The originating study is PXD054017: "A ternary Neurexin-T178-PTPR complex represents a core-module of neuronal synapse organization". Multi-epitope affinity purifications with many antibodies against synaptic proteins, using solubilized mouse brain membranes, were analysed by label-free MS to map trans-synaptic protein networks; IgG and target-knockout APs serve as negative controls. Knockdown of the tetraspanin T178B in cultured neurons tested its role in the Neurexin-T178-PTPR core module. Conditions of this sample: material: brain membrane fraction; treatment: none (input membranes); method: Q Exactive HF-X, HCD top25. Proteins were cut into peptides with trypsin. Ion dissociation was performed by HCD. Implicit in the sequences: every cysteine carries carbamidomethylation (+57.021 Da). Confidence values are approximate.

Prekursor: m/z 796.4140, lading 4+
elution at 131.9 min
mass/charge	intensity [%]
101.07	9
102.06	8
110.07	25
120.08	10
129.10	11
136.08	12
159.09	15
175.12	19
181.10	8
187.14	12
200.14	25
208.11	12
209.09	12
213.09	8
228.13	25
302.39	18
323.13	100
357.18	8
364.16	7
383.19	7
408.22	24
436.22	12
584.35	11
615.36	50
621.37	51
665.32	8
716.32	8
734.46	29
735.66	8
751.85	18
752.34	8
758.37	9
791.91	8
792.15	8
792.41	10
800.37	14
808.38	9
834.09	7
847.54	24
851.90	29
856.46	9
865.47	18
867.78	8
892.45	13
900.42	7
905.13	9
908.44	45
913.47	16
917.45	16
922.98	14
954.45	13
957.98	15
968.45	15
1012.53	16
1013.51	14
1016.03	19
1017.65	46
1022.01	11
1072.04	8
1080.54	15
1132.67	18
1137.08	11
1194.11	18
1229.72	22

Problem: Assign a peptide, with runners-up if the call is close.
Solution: QPNLETINLEWDHPEHPN[Deamidated]GILIGYILR [0.99]

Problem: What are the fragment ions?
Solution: 101.07 a_1+ | 102.06 immonium E | 110.07 immonium H | 136.08 immonium Y | 159.09 immonium W | 175.12 y_1+ | 200.14 NL-CO internal | 208.11 b_2-H2O+ | 209.09 b_2-NH3+ | 213.09 PN[Deamidated] internal | 228.13 NL internal | 323.13 b_3-NH3+ | 357.18 NLE internal | 364.16 HPE internal | 383.19 PN[Deamidated]GI internal | 436.22 b_4-NH3+ | 615.36 y_11++ | 621.37 y_5+ | 665.32 b_6-H2O+ | 734.46 y_6+ | 791.91 precursor-H2O++++ | 792.15 precursor-NH3++++ | 792.41 precursor-NH3++++ isotope | 834.09 y_21+++ | 847.54 y_7+ | 856.46 y_15-H2O++ | 865.47 y_15++ | 867.78 y_22+++ | 892.45 b_8-H2O+ | 900.42 b_15-NH3++ | 922.98 y_16++ | 968.45 b_16-H2O++ | 1016.03 y_17++ | 1017.65 y_9+ | 1072.04 y_18-NH3++ | 1080.54 y_18++ | 1132.67 y_10+ | 1137.08 y_19++ | 1194.11 y_20++ | 1229.72 y_11+

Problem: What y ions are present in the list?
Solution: y1, y5, y6, y7, y9, y10, y11, y15, y16, y17, y18, y19, y20, y21 and y22.

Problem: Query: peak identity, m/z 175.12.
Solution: m/z 175.12 = y_1+; the last residue (R), charge 1+.